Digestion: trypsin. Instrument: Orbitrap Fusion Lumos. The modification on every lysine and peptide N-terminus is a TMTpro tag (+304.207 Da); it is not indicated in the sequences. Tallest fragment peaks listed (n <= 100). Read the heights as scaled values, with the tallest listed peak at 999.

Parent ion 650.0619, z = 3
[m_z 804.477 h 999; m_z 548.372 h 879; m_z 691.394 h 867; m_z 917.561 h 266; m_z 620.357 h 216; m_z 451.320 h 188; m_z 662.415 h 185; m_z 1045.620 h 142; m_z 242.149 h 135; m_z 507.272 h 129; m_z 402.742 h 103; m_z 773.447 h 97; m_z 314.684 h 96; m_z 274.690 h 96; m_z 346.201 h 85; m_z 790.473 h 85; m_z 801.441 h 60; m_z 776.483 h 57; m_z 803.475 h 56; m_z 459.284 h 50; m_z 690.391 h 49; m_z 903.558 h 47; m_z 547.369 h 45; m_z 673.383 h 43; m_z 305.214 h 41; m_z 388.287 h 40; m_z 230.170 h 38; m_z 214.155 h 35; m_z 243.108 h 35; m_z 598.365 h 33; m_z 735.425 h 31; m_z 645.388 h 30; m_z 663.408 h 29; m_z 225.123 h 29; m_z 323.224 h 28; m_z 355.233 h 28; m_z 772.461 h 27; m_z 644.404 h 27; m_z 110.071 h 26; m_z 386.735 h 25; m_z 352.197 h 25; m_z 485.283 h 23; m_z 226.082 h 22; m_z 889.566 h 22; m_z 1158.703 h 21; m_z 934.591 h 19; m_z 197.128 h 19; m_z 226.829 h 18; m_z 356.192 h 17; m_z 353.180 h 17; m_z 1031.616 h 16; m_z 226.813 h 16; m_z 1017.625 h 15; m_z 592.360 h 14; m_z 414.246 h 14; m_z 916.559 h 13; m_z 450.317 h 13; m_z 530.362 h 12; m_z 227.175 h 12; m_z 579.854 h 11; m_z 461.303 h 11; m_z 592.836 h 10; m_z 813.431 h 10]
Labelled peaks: 214.155 = internal IQ-CO, 227.175 = internal LI, 242.149 = internal IQ, 243.108 = internal QN, 274.690 = y2++, 305.214 = intact tag, 355.233 = internal LIQ, 356.192 = internal IQN, 451.320 = y1, 507.272 = b2, 530.362 = y2-H2O, 548.372 = y2, 592.360 = a3, 620.357 = b3, 644.404 = y3-H2O, 645.388 = y3-NH3, 662.415 = y3, 673.383 = b4-H2O, 691.394 = b4, 772.461 = y4-H2O, 773.447 = y4-NH3, 776.483 = a5, 790.473 = y4, 804.477 = b5, 889.566 = a6, 903.558 = y5, 917.561 = b6, 1017.625 = a7, 1031.616 = y6, 1045.620 = b7, 1158.703 = b8
Proposed peptide: SDIALIQIQNPK, 99%
Modified residues: only the fixed ones
Calculated monoisotopic mass: 1947.1650 Da
Precursor error: -0.6 ppm
Matched intensity: 82%
Cleavages seen: 10 of 11
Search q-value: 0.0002
Residues whose order the peaks leave open: S1-D2